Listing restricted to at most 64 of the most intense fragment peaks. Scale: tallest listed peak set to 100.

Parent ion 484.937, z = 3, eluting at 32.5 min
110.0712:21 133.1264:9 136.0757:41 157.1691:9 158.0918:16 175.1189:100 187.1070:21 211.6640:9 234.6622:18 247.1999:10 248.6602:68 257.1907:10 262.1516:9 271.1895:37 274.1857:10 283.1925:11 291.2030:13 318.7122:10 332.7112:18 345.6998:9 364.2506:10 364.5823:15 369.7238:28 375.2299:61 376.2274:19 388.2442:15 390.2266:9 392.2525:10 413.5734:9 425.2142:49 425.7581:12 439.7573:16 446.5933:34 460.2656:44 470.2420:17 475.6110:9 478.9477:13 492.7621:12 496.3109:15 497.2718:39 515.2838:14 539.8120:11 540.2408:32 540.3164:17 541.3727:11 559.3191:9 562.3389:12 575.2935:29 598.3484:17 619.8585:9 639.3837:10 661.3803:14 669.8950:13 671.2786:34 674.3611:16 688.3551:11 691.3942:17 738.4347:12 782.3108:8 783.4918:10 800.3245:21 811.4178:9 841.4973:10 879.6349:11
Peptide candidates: {"DVDK(me2)K(me2)HVDWVR": "90%"}
Modifications: dimethylation on K4 and dimethylation on K5
Chemical formula: C66H105N19O18
Intensity explained: 37%
Cleavages seen: 9 of 10
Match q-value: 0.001
Protein: Adenylyl cyclase-associated protein 1 (Cap1, P40124)
Residues: 173-183
Order not fixed by the main ion series: none
Explained peaks:
m/z 110.07: Imm-H
m/z 158.09: y1-NH3
m/z 175.12: y1
m/z 187.11: a2
m/z 274.19: y2
m/z 375.23: y8+++
m/z 390.23: b6++
m/z 413.57: y9+++
m/z 439.76: b7++
m/z 446.59: y10+++
m/z 460.27: y3
m/z 497.27: b8++
m/z 562.34: y8++
m/z 575.29: y4
m/z 619.86: y9++
m/z 674.36: y5
m/z 811.42: y6

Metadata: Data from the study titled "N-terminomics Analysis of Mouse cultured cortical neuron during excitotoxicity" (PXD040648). The material is from Mus musculus. Sample details: strain: C57BL/6; material: primary cortical neurons (embryonic, 7 days in vitro); medium: neurobasal medium with B27; extract: N-terminal peptide enrichment (TAILS); fraction: fraction 2. Digested with trypsin. Measured on LTQ Orbitrap (HCD).